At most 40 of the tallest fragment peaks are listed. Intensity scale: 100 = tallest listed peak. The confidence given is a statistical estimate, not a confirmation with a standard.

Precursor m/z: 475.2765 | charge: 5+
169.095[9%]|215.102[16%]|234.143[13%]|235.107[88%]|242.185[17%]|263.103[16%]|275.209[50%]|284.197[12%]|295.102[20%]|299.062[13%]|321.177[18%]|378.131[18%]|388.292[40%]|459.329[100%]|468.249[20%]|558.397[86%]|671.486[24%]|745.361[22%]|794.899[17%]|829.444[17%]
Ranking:
* LITEALSVSQERVGMSLVALKK: 60%
* another sequence or form: 40%
Measured neutral mass: 2371.346 Da
Peak identities:
int(LK)	242.185
y2	275.209
int(LVA)	284.197
y3	388.292
y4	459.329
y5	558.397
y6	671.486

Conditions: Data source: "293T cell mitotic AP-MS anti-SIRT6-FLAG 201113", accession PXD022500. The sample originates from Homo sapiens. Sample conditions: strain: HEK293T; material: cells; treatment: paclitaxel (mitotic arrest); time: mitosis; medium: DMEM with 10% fetal bovine serum; extract: anti-FLAG immunoprecipitation, in-gel digest. Protease for the digest: trypsin. Spectra from Q Exactive HF, fragmentation method HCD.